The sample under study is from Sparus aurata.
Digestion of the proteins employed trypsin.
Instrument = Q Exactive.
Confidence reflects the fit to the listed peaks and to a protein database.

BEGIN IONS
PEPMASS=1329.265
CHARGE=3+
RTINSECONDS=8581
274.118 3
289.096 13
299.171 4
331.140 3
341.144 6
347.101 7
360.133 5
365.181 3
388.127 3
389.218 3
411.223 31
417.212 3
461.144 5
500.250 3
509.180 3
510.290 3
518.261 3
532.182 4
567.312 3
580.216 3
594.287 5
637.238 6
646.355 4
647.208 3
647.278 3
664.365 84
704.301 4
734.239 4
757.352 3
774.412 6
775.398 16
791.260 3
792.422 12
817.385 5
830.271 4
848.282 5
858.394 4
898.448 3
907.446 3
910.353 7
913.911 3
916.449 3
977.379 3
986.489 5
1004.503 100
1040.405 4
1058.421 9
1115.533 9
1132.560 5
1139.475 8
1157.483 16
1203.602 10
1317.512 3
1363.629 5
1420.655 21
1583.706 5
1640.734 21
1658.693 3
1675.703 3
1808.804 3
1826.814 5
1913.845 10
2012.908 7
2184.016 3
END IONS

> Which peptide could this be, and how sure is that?
DAC[Carbamidomethyl]QGDSGGPLVC[Carbamidomethyl]SGTLQGIVSWGYGC[Carbamidomethyl]AQPDQPGVYTK
Chance of being right: 99%
Other candidates: n/a

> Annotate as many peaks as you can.
int(SW) = 274.12, int(C[Carbamidomethyl]Q) = 289.10, int(LQG) = 299.17, int(SWG) = 331.14, int(QPD) = 341.14, b3 = 347.10, int(AC[Carbamidomethyl]Q) = 360.13, y3 = 411.22, int(PGVY) = 417.21, int(C[Carbamidomethyl]QGD) = 461.14, y4 = 510.29, int(PGVYT) = 518.26, b5 = 532.18, y5 = 567.31, int(PDQPGV) = 594.29, y6-18 = 646.36, b6 = 647.21, y6 = 664.37, b7 = 734.24, y7-18 = 774.41, y7-17 = 775.40, b8 = 791.26, y7 = 792.42, b9-18 = 830.27, b9 = 848.28, y8 = 907.45, y16^2+ = 913.91, y9-18 = 986.49, y9 = 1004.50, b11-18 = 1040.41, b11 = 1058.42, y10-17 = 1115.53, y10 = 1132.56, b12-18 = 1139.48, b12 = 1157.48, y11 = 1203.60, b13 = 1317.51, y12 = 1363.63, y13 = 1420.66, y14 = 1583.71, y15 = 1640.73, b17 = 1675.70, y16-18 = 1808.80, y16 = 1826.81, y17 = 1913.85, y18 = 2012.91